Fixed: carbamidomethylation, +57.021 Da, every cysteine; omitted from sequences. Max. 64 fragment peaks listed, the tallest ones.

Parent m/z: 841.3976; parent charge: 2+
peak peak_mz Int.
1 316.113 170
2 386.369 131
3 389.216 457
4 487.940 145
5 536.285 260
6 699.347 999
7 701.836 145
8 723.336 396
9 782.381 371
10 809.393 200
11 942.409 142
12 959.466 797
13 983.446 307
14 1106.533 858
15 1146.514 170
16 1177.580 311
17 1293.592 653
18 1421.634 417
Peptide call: FIDEAFLM[Oxidation]YFNQK
Probability: 99%
Mods: oxidation on M8; Chemical formula: C80H112N16O22S; Theoretical neutral mass: 1680.7858 Da; Error: -3.1 ppm; Bond coverage: 7 of 12; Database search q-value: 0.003; Organism: Plasmodium falciparum; Measured neutral mass: 1680.781 Da; Order not fixed by the main ion series: F1-I2, D3-E4, L7-M8, N11-K13
Fragment ions: 389.216: y3; 536.285: y4; 699.347: y5; 959.466: y7; 1106.533: y8; 1177.580: y9; 1421.634: y11; 723.336: b6; 983.446: b8; 1146.514: b9; 1293.592: b10; 782.381: y6-CH4SO; 316.113: DEA internal

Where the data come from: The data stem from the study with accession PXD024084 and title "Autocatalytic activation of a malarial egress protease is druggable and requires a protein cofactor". Organism(s): Plasmodium falciparum 3D7. The study examines how the malaria parasite egress protease SERA6 is activated at egress. Internally HA-tagged SERA6 (SERA6-mTAP) was immunoprecipitated from schizonts sampled over the course of egress. Coomassie-stained gel bands were analysed by peptide mapping to define the processed SERA6 species and co-purifying proteins. Conditions of this sample: material: schizonts (in human erythrocytes); extract: anti-HA immunoprecipitate, SDS-PAGE gel band; fraction: gel band A. Proteins were digested with trypsin. Instrument: Orbitrap Fusion Lumos (fragmentation by CID).